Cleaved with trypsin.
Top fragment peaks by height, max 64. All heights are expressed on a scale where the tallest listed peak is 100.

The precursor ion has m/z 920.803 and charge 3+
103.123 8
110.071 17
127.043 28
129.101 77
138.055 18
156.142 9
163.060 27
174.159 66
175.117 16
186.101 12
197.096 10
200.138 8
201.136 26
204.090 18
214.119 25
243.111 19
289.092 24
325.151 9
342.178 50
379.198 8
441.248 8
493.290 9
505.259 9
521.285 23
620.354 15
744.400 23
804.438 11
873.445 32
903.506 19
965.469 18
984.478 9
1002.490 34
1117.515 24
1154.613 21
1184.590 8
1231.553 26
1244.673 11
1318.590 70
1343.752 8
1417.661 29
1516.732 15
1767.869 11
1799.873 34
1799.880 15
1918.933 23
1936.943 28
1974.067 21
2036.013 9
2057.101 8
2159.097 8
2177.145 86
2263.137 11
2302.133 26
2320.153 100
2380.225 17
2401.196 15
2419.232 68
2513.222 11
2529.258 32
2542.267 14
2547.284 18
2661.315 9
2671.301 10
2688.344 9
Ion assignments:
175.12,y1
744.40,y6
873.45,y7
1002.49,y8
1117.52,y9
1231.55,y10
1318.59,y11
1417.66,y12
1516.73,y13
1799.88,y16
1936.94,y17
2036.01,y18
2263.14,y20
2320.15,y21
2419.23,y22
2547.28,y23
2661.32,y24
214.12,b2
342.18,b3
441.25,b4
1244.67,b12
1343.75,b13
984.48,y8-H2O
1918.93,y17-H2O
2302.13,y21-H2O
2401.20,y22-H2O
2529.26,y23-H2O
197.10,b2-NH3
325.15,b3-NH3
521.29,b10-NH3(2+)
243.11,internal NQ
110.07,Imm-H
Ranked matches:
1) VNQVGNIVHPSVVVSNDEENNELVR 99%
PTMs: none; Theoretical neutral mass: 2759.3838 Da; Matched intensity: 55%; Neutral mass: 2759.387 Da